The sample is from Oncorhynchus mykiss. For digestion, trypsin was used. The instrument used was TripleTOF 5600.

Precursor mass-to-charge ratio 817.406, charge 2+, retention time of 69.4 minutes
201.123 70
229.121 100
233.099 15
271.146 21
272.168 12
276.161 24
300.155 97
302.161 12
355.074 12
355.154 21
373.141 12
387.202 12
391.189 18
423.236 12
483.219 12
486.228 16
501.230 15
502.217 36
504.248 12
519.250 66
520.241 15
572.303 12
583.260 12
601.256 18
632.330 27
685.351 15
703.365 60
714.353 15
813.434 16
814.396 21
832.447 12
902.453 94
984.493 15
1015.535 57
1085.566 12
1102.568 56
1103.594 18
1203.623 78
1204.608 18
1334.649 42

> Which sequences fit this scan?
DLAMTSLAQAIQDEK 99%

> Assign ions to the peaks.
229.121 b2, 300.155 b3, 902.453 y8, 1203.623 y11, 201.123 a2, 519.250 y4, 703.365 y6, 1015.535 y9, 1102.568 y10, 1334.649 y12, 502.217 y4-NH3, 632.330 y5, 276.161 y2, 814.396 y7-NH3, 601.256 b6-H2O, 391.189 y3, 714.353 b7-H2O, 501.230 y4-H2O, 984.493 b10-H2O, 685.351 y6-H2O, 1085.566 y10-NH3

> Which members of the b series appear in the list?
b2 and b3.

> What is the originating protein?
ATP synthase subunit b (A0A8K9USM1), residues 251 to 265; number of other genes with the same peptide: 2.